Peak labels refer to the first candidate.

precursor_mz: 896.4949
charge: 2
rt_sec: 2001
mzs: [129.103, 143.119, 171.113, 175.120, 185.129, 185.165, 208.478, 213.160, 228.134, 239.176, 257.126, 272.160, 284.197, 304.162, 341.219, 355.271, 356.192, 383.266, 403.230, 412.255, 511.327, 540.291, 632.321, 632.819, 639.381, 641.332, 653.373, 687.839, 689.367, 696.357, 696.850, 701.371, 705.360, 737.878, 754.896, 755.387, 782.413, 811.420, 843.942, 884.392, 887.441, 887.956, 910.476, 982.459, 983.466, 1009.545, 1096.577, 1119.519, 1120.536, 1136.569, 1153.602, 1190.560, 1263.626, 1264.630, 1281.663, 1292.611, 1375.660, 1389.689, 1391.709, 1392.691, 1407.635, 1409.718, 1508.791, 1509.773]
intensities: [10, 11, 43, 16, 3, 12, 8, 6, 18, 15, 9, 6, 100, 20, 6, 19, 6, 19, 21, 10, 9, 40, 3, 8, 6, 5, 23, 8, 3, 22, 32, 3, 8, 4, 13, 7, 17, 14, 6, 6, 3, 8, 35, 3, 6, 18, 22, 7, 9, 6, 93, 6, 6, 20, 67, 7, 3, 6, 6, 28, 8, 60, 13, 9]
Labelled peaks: -
Putative peptide: unidentified
Observed mass: 1790.975 Da

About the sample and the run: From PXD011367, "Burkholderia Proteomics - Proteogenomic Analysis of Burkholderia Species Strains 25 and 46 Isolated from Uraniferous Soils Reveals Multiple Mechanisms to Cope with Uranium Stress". Species sampled: Burkholderia sp. H5.7(2011). Two Burkholderia strains isolated from uranium-contaminated soil were grown in microcosms with or without uranyl nitrate to study how they cope with uranium stress. Cell proteomes from treated and untreated cultures at day 1, the time of maximum uranium depletion, were compared by label-free shotgun proteomics alongside genome sequencing. Digestion of the proteins employed trypsin. The spectra were recorded on Q Exactive.